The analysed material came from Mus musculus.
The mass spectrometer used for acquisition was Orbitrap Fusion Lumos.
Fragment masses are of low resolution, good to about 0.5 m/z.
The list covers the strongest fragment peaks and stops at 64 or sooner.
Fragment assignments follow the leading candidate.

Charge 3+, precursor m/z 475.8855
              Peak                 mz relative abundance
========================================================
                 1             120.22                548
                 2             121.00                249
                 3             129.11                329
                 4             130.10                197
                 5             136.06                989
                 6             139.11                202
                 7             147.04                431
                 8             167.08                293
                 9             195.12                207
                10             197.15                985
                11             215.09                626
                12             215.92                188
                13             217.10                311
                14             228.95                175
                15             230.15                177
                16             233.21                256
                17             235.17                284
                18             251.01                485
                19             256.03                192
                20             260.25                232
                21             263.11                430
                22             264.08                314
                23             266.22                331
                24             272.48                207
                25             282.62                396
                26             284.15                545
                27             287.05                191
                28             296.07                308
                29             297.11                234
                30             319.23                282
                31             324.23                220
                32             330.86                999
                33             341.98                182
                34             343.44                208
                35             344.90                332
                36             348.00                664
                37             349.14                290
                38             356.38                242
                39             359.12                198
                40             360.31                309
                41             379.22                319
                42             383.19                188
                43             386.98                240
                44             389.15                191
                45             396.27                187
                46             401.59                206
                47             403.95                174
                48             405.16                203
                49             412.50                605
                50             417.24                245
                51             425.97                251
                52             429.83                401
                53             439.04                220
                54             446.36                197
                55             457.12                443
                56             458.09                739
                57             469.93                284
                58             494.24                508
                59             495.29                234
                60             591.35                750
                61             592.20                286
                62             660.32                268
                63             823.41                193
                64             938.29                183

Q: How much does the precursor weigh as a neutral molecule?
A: 1424.635 Da, the result of (m/z minus 1.00728) times 3.

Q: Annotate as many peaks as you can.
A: 147.04: y1 +K, 284.15: y2 +H, 494.24: y4 +PL, 591.35: y5 +P, 296.07: y5 2+, 129.11: y1-H2O, 266.22: y2-H2O, 379.22: y3-H2O, 660.32: y6-H3PO4, 330.86: y6-H3PO4 2+, 823.41: y7-H3PO4, 215.09: a2, 120.22: immonium F, 136.06: immonium Y

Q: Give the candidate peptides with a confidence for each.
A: ELFDYS(+79.97)PPLHK - 99%

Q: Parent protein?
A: Bcl-2-associated transcription factor 1 (Bclaf1, Q8K019), residues 505 to 515.

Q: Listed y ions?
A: y1, y2, y4 and y5.

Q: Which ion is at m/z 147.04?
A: For m/z 147.04, the assignment is y1: the last residue (K), charge 1+.